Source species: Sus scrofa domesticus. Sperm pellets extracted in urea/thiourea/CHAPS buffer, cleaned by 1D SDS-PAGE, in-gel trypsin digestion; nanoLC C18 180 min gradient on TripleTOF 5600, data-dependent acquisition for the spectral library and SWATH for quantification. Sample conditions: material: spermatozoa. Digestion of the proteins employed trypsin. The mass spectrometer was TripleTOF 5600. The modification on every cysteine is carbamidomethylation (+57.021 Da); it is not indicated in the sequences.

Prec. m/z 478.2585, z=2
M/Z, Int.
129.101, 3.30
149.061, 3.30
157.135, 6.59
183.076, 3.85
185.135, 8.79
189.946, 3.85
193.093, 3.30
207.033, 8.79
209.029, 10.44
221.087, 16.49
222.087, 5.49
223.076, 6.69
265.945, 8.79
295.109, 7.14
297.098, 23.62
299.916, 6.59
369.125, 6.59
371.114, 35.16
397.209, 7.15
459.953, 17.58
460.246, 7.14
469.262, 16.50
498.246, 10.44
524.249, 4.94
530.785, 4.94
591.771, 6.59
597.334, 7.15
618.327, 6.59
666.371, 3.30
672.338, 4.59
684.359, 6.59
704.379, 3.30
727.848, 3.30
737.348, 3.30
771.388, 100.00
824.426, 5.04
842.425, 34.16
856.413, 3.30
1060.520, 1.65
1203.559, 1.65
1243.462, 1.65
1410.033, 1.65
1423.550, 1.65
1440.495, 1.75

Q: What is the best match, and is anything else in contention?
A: {"LASSVTYSK": 0.99}

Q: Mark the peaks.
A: 129.101 = y1-H2O | 157.135 = a2 | 397.209 = y3 | 684.359 = y6 | 771.388 = y7 | 824.426 = y8-H2O | 842.425 = y8